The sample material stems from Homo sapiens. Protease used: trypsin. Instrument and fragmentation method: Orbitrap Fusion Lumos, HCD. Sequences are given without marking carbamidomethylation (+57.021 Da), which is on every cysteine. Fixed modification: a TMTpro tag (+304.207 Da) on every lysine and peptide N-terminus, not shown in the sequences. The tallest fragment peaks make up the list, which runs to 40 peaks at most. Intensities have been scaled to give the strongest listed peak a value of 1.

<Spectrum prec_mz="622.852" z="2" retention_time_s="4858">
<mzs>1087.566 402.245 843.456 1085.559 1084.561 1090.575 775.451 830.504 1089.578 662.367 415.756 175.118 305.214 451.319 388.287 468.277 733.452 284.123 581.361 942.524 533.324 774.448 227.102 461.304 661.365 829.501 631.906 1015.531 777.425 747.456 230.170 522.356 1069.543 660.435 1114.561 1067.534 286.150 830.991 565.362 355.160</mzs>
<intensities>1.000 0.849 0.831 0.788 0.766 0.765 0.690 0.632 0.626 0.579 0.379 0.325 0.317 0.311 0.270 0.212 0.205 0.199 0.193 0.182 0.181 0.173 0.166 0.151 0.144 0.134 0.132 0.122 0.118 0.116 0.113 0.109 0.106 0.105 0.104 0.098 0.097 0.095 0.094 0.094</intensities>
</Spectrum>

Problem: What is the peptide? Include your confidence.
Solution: YLFDVQR, 95%

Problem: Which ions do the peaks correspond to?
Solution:
| m/z | ion |
|---|---|
| 175.118 | y1+ |
| 402.245 | y3+ |
| 777.425 | y6+ |
| 468.277 | b1+ |
| 581.361 | b2+ |
| 843.456 | b4+ |
| 942.524 | b5+ |
| 286.150 | y2-NH3+ |
| 305.214 | whole tag |

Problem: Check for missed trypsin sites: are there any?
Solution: None present.

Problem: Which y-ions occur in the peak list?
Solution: y1, y3 and y6.